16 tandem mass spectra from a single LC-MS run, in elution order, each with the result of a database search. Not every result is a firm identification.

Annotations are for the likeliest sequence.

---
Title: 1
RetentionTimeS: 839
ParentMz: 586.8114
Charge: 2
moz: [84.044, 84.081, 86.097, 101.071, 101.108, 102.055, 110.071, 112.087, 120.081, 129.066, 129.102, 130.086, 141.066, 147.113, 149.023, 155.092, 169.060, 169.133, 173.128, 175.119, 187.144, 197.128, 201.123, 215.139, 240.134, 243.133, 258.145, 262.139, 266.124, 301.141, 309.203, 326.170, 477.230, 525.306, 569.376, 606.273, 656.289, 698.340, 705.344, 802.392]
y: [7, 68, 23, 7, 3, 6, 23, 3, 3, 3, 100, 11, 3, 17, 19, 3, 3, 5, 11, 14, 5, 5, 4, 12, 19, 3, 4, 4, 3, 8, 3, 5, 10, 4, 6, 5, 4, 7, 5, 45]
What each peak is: imm. E-H2O (84.044) | imm. K-NH3 (84.081) | imm. L/I (86.097) | imm. Q (101.071) | imm. K (101.108) | imm. E (102.055) | y1-H2O (129.102) | y1-NH3 (130.086) | y1 (147.113) | a2 (215.139) | b2 (243.133) | y2 (262.139) | internal PVE (326.170) | y4 (477.230) | y5 (606.273) | internal PVESQD (656.289) | y6 (705.344) | y7 (802.392)
ID: LEKPVESQDK - 0.99
Mods: none; Calculated monoisotopic mass: 1171.6085 Da; Precursor error: -0.2 ppm; Explained intensity: 68%; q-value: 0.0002; Protein match: Ubiquitin associated protein 2 (A0A5K4F6F3); Residues: 137-146; Neutral mass: 1171.608 Da

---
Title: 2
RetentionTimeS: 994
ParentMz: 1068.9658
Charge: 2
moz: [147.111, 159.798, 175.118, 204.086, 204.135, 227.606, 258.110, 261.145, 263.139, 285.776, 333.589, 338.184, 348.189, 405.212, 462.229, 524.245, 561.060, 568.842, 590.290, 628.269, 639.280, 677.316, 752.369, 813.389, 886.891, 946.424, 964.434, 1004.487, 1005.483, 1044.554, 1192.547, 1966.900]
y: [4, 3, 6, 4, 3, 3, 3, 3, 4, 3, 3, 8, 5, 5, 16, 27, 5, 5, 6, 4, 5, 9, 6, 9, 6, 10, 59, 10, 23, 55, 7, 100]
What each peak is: y1 (147.111) | y2 (204.135) | b2 (263.139) | y4 (348.189) | y5 (405.212) | b4 (462.229) | b9-CH4SO (813.389)
ID: VYQAGGM(+15.99)PGGMHEASDAGGGSGK - 0.55; else VYQAGGMPGGM(+15.99)HEASDAGGGSGK - 0.35
The peaks do not settle the modification site.
Protein match: Heat shock protein 70 (A0A5K4F1Y0); Residues: 607-629; Neutral mass: 2135.917 Da

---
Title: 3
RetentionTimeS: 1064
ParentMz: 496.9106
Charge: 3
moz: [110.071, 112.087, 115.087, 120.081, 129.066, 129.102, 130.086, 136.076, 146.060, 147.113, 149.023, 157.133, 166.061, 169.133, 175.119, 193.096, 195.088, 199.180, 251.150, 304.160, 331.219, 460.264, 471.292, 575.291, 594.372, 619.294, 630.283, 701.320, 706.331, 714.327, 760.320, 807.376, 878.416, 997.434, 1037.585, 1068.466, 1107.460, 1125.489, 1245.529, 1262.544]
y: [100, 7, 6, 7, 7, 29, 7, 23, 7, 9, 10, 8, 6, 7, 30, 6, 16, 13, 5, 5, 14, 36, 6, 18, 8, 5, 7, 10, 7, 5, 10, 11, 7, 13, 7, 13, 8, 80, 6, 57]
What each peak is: imm. H (110.071) | imm. R-NH3 (112.087) | internal GA (129.066) | imm. Y (136.076) | y1 (175.119) | internal HG (195.088) | a2 (199.180) | internal IH (251.150) | y2 (331.219) | y3 (460.264) | y4 (575.291) | y6-NH3 (760.320) | y8 (997.434) | y9 (1068.466) | y10 (1125.489) | y11-NH3 (1245.529) | y11 (1262.544)
ID: IIHGAGYSDDERR - 0.99
Mods: none; Calculated monoisotopic mass: 1487.7117 Da; Precursor error: -1.2 ppm; Explained intensity: 71%; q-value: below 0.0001; Protein match: Guanine nucleotide-binding protein subunit alpha (G4V734); Residues: 55-67; Neutral mass: 1487.710 Da

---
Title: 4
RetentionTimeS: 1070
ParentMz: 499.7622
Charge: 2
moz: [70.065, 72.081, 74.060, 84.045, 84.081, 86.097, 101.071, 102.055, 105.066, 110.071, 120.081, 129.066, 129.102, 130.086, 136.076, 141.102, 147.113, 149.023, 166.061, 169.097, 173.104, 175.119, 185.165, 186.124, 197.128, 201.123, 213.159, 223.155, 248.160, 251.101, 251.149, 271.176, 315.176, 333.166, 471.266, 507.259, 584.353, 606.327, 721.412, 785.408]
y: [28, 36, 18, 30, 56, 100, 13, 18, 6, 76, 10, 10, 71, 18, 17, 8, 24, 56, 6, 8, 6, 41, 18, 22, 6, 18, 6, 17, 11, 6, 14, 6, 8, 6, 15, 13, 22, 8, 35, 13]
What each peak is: imm. V (72.081) | imm. L/I (86.097) | imm. H (110.071) | y1 (175.119) | a2 (186.124) | b3-H2O (333.166) | y4-CH4SO (471.266) | y5-CH4SO (584.353) | y6-CH4SO (721.412) | y6 (785.408)
ID: NVHLM(+15.99)NVR - 0.90
Mods: oxidation on M5; Calculated monoisotopic mass: 997.5127 Da; Precursor error: -2.9 ppm; Explained intensity: 41%; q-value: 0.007; Neutral mass: 997.510 Da

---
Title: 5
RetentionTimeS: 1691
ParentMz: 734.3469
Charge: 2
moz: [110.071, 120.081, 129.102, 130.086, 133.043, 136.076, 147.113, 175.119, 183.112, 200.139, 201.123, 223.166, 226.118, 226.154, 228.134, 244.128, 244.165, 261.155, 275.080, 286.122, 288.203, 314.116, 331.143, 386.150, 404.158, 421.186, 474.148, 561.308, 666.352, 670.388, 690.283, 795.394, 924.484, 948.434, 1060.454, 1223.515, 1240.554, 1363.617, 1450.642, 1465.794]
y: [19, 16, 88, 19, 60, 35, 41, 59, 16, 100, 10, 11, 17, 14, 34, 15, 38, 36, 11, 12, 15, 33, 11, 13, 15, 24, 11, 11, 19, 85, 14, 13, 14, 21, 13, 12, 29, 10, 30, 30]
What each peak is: imm. Y (136.076) | y1 (175.119) | a2 (200.139) | b2 (228.134) | y4 (561.308) | y9-NH3 (1060.454) | y10-NH3 (1223.515) | y10 (1240.554)
ID: NIYENASDETRR - 0.90
Mods: none; Calculated monoisotopic mass: 1466.6750 Da; Precursor error: +2.9 ppm; Explained intensity: 27%; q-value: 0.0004; Protein match: Putative chaperone binding protein (A0A3Q0KC80); Residues: 148-159; Neutral mass: 1466.679 Da

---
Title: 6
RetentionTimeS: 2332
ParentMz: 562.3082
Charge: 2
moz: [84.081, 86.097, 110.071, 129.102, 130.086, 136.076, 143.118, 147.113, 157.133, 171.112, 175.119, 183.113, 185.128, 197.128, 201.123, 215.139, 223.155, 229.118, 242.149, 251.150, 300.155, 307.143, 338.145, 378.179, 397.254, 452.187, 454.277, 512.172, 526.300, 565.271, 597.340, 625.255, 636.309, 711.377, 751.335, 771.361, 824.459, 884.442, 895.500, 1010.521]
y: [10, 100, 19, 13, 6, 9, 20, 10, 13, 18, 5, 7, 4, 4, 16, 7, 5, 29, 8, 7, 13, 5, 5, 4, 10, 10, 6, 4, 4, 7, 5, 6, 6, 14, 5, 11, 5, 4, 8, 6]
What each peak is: imm. K-NH3 (84.081) | imm. L/I (86.097) | imm. H (110.071) | y1-H2O (129.102) | y1-NH3 (130.086) | y1 (147.113) | internal AL-CO (157.133) | internal AL (185.128) | a2 (201.123) | internal HI-CO (223.155) | b2 (229.118) | internal HI (251.150) | b3 (300.155) | internal AEH (338.145) | y3 (397.254) | internal NAEH (452.187) | y4 (526.300) | y5 (597.340) | y6 (711.377) | y7 (824.459) | y8 (895.500) | y9 (1010.521)
ID: IDALNAEHIK - 0.99
Mods: none; Calculated monoisotopic mass: 1122.6033 Da; Precursor error: -1.3 ppm; Explained intensity: 70%; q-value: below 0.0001; Protein match: Mitochondrial-processing peptidase subunit beta (A0A3Q0KC72); Residues: 427-436; Neutral mass: 1122.602 Da
Likely interfering peptide: GLALSDDHGIK, 2+, precursor 563.30. Ions: b2 (171.112) | b3 (242.149) | y4 (454.277) | y7 (771.361) | y8 (884.442)

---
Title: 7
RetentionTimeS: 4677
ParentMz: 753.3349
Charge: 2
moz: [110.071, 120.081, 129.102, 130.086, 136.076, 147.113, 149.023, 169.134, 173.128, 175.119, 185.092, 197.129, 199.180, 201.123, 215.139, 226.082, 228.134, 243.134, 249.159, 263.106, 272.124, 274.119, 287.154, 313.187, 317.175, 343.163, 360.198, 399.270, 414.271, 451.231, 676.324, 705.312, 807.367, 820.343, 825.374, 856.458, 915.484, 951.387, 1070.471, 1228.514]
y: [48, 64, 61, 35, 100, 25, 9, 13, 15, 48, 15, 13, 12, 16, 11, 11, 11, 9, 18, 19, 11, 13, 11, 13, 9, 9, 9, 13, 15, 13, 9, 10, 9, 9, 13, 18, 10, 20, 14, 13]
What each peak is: imm. F (120.081) | imm. Y (136.076) | y1 (175.119) | b2-NH3 (226.082) | internal SSP (272.124) | y3 (451.231)
ID: NQSSPYQSYFER - 0.60
Neutral mass: 1504.655 Da

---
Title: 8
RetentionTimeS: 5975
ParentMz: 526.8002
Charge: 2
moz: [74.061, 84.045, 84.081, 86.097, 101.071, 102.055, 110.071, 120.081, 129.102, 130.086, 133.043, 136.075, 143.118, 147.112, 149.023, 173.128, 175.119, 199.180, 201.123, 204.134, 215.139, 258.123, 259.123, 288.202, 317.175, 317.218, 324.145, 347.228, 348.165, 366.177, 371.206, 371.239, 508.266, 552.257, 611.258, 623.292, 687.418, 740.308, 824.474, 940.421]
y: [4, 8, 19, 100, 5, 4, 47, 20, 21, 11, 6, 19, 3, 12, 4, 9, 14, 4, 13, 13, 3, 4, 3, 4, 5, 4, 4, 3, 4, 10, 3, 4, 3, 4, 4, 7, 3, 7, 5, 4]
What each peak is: imm. K-NH3 (84.081) | imm. L/I (86.097) | imm. H (110.071) | y1-H2O (129.102) | y1-NH3 (130.086) | y1 (147.112) | a2 (201.123) | y2 (204.134) | internal WA (258.123) | y3 (317.218) | internal HW (324.145) | b3-H2O (348.165) | b3 (366.177) | internal WAL (371.206) | internal LHWA (508.266) | b4 (552.257) | b5 (623.292) | y6 (687.418) | y7 (824.474)
ID: DLHWALIGK - 0.99
Mods: none; Calculated monoisotopic mass: 1051.5815 Da; Precursor error: +4.2 ppm; Explained intensity: 67%; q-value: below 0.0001; Protein match: TGc domain-containing protein (A0A5K4F232); Residues: 152-160; Neutral mass: 1051.586 Da

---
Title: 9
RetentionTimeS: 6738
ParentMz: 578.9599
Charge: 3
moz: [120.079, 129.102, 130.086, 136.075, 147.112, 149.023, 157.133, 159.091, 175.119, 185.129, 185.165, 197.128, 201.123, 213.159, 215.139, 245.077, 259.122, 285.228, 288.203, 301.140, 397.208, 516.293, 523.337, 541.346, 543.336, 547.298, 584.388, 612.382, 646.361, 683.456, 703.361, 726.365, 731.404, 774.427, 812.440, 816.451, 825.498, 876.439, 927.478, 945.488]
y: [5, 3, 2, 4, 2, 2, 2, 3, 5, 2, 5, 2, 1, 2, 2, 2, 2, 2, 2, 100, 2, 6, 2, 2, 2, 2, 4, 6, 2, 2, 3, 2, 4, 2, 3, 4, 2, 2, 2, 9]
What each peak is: imm. F (120.079) | y1 (175.119) | y6 (731.404)
ID: GQFNTDELVAEVEKR - 0.60
Neutral mass: 1733.858 Da

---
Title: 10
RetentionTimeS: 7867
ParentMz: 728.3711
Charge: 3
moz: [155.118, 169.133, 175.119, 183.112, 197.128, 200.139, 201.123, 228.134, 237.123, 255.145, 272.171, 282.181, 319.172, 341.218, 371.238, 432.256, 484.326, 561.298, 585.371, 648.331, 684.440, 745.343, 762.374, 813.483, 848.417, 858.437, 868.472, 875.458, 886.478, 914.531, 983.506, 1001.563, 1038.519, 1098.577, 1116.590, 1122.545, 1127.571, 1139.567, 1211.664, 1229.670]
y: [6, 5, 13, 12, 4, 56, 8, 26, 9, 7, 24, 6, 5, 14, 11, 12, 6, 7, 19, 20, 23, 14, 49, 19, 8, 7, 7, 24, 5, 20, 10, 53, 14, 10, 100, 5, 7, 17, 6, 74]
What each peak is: y1 (175.119) | y3 (319.172) | y4 (432.256) | y5 (561.298) | y6 (648.331) | y7-NH3 (745.343) | y7 (762.374) | b8 (848.417) | y8-NH3 (858.437) | y8 (875.458) | y9 (1038.519) | y10-NH3 (1122.545) | b11-H2O (1127.571) | y10 (1139.567)
ID: LKEAFGDSPVTYLNSELSGR - 0.99
Mods: none; Calculated monoisotopic mass: 2182.0906 Da; Precursor error: +0.4 ppm; Explained intensity: 27%; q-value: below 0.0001; Protein match: Lupus la ribonucleoprotein, putative (C4QIH2); Residues: 310-329; Neutral mass: 2182.091 Da

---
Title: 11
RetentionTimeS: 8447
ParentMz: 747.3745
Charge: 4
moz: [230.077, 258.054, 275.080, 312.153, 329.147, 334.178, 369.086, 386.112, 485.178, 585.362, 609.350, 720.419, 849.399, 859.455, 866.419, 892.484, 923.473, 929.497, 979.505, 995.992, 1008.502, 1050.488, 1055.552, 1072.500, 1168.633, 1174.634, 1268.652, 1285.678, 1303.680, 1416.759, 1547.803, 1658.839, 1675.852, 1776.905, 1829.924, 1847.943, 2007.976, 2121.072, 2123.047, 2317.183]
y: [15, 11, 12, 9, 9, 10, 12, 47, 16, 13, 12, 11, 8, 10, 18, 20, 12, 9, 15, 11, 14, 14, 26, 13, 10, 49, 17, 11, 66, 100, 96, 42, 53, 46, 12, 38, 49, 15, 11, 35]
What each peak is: b2 (230.077) | b9 (1072.500) | y9 (1174.634) | y10-NH3 (1285.678) | y17-H2O (2121.072)
ID: NDAIWTFHSKENQIQLC(+57.02)LDKIQER - 0.60
Neutral mass: 2985.469 Da

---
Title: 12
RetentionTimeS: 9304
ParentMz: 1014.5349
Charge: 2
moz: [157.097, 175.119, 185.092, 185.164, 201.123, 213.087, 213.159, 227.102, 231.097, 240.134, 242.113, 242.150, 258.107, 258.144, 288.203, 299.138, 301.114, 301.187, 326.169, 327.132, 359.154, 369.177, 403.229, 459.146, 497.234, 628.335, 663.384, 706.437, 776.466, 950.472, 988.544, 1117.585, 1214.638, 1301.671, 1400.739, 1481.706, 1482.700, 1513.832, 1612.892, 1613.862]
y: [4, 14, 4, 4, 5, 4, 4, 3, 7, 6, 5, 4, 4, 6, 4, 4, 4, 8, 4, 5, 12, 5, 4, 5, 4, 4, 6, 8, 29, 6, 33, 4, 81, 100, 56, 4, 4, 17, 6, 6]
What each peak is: b2 (157.097) | y1 (175.119) | internal SP (185.092) | internal LV-CO (185.164) | internal VT (201.123) | internal PD (213.087) | internal LV (213.159) | internal PE (227.102) | internal TE (231.097) | b3-H2O (240.134) | internal QL (242.150) | internal EQ (258.107) | b3 (258.144) | internal PDI (326.169) | internal TEQ (359.154) | b4-H2O (369.177) | y3 (403.229) | b5-H2O (497.234) | b6 (628.335) | y5 (663.384) | y6 (776.466) | y8 (988.544) | y9 (1117.585) | y10 (1214.638) | y11 (1301.671) | y12 (1400.739) | y13 (1513.832)
ID: GVTEQLVSPEPDIFIVER - 0.99
Mods: none; Calculated monoisotopic mass: 2027.0575 Da; Precursor error: -1.1 ppm; Explained intensity: 86%; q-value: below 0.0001; Neutral mass: 2027.055 Da

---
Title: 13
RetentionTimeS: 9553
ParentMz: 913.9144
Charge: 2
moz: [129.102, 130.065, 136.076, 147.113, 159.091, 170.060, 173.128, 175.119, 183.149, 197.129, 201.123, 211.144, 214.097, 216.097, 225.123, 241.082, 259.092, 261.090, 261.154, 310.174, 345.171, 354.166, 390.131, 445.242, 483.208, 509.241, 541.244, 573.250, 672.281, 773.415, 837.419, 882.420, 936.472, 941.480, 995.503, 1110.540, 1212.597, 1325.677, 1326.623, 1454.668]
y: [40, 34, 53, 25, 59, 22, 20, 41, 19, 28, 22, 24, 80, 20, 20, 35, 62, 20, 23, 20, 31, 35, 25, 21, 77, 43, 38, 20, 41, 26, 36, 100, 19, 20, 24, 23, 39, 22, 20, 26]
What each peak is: y1-H2O (129.102) | imm. Y (136.076) | y1 (147.113) | imm. W (159.091) | y2 (310.174) | a2 (345.171) | y4 (541.244) | internal PIMC(+57.02)A (573.250) | y5 (672.281) | y7 (882.420) | y8 (995.503) | y9 (1110.540) | y12 (1454.668)
ID: WWENTDLPIMC(+57.02)AYK - 0.99
Mods: carbamidomethylation on C11; Calculated monoisotopic mass: 1825.8168 Da; Precursor error: -1.4 ppm; Explained intensity: 37%; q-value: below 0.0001; Protein match: Phosphatidylinositol transfer protein (A0A3Q0KMP2); Residues: 192-205; Neutral mass: 1825.814 Da

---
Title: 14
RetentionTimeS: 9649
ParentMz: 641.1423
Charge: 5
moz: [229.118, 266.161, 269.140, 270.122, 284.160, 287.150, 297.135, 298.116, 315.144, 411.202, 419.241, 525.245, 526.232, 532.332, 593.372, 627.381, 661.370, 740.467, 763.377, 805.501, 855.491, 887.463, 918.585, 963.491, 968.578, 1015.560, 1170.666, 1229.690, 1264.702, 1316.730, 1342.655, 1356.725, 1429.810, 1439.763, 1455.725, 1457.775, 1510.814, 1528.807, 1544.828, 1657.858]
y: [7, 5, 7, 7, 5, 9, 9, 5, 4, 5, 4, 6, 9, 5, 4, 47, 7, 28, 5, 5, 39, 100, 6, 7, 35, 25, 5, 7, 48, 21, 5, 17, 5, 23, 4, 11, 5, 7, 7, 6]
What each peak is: internal DL (229.118) | b2 (266.161) | y3 (419.241) | y4 (532.332) | y5 (661.370) | b7 (805.501) | y7 (887.463) | b8 (918.585) | y8 (1015.560) | b10 (1170.666) | y10 (1229.690) | y11 (1316.730) | b12 (1356.725) | y12 (1429.810) | b13-H2O (1439.763) | b13 (1457.775) | b14-H2O (1510.814) | b14 (1528.807) | y13 (1544.828) | b15 (1657.858)
ID: HKELIALLHDGETAEDLSTLKPEELLMR - 0.99
Mods: none; Calculated monoisotopic mass: 3200.6751 Da; Precursor error: +0.0 ppm; Explained intensity: 49%; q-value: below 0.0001; Neutral mass: 3200.675 Da

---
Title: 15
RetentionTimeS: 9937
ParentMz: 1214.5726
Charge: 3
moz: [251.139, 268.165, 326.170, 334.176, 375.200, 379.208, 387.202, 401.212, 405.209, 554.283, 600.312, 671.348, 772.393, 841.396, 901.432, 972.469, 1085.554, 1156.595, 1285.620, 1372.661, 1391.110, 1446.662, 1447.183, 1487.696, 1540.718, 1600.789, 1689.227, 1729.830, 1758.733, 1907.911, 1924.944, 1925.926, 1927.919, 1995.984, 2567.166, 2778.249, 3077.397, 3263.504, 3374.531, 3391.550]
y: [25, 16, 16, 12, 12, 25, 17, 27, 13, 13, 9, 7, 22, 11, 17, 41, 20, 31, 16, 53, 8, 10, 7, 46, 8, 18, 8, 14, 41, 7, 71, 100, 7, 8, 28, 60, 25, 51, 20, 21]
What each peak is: internal LPD (326.170) | y3 (375.200) | b3 (379.208) | y15 (1758.733) | y23 (2778.249) | y26 (3077.397) | y27 (3263.504) | y28-NH3 (3374.531) | y28 (3391.550)
ID: LHQWSVLPDLFLYRDPNEEEQNAEEVDEAR - 0.60
Neutral mass: 3640.696 Da
Likely interfering peptide: VSVFAPVELDSEALAETAAQPER, 2+, precursor 1215.11. Ions: y3 (401.212) | y5 (600.312) | y6 (671.348) | y7 (772.393) | y8 (901.432) | y9 (972.469) | y10 (1085.554) | y11 (1156.595) | y13 (1372.661) | y14 (1487.696)

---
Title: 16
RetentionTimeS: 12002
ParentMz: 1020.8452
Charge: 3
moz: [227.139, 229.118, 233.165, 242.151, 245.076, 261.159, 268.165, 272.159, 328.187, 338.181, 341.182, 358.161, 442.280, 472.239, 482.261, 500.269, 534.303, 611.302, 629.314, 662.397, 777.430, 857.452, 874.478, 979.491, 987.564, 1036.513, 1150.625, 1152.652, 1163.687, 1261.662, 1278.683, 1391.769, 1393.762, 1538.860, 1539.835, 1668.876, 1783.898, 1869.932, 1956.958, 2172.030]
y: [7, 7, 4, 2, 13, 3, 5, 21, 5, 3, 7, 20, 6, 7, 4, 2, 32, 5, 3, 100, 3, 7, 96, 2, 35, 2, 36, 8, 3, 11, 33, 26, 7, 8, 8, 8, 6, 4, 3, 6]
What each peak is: internal LD (229.118) | internal LF-CO (233.165) | internal LQ (242.151) | internal DE (245.076) | internal LF (261.159) | b3 (272.159) | internal VLD (328.187) | y2 (338.181) | internal PDK (341.182) | internal LDE (358.161) | b5-H2O (482.261) | b5 (500.269) | y4 (534.303) | b6-H2O (611.302) | b6 (629.314) | y5 (662.397) | y6 (777.430) | y7-NH3 (857.452) | y7 (874.478) | y8 (987.564) | y9 (1150.625) | y10-NH3 (1261.662) | y10 (1278.683) | y11 (1391.769) | y12 (1538.860) | y15 (1869.932) | y16 (1956.958) | y18 (2172.030)
ID: TAVLDELFTNSSDEFLQYLPDKPVYR - 0.99
Mods: none; Calculated monoisotopic mass: 3059.5128 Da; Precursor error: +0.3 ppm; Explained intensity: 88%; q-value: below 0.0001; Protein match: Putative gelsolin (A0A3Q0KUI2); Residues: 238-263; Neutral mass: 3059.514 Da

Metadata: The specimen is from Schistosoma mansoni. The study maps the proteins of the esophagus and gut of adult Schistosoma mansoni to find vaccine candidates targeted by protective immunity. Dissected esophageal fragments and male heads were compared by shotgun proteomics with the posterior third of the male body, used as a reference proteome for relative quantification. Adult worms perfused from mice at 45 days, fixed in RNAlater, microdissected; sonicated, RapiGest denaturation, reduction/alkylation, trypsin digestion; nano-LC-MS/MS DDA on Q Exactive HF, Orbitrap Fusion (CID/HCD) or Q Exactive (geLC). Recorded for this sample: material: male posterior third (back end); time: adult, 45 days after mouse infection; sex: male. The proteins underwent trypsin digestion.